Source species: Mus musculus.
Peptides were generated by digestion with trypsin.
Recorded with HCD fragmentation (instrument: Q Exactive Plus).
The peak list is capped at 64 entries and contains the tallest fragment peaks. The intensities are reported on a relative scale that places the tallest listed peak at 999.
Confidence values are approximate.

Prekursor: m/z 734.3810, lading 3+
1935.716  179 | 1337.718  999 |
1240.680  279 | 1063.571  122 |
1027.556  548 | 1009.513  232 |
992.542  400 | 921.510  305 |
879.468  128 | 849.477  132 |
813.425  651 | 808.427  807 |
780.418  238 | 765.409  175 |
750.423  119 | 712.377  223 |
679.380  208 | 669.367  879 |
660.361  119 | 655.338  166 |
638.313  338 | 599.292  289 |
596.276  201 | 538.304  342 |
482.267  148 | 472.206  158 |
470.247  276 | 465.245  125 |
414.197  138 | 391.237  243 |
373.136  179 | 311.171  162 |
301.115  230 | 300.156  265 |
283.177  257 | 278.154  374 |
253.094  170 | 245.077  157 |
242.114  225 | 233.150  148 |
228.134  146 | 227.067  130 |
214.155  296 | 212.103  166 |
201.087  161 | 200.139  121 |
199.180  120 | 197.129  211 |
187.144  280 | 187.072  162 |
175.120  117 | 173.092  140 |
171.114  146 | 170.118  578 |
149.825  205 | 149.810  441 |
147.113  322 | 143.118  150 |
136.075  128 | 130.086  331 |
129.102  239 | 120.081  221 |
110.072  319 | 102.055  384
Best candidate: LVHDK[hydroxyisobutyryl]ELAAEDEQVFLMK
Confidence: probable
Elemental formula: C98H157N23O32S; Precursor mass error: +5.7 ppm; Intensity explained: 32%; Bonds covered: 11 of 17; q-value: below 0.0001; From protein: Cytoplasmic dynein 1 light intermediate chain 2 (Dync1li2, Q6PDL0); Protein positions: 348-365; Organism: Mus musculus
Identified fragments: immonium E (102.055), immonium H (110.072), immonium F (120.081), y1-H2O (129.102), y1-NH3 (130.086), y1 (147.113), y2 (278.154), DEQ internal (373.136), y3 (391.237), b4 (465.245), DEQV internal (472.206), y4 (538.304), b5 (679.380), b6 (808.427), b7 (921.510), b8 (992.542), y8 (1009.513), b9 (1063.571)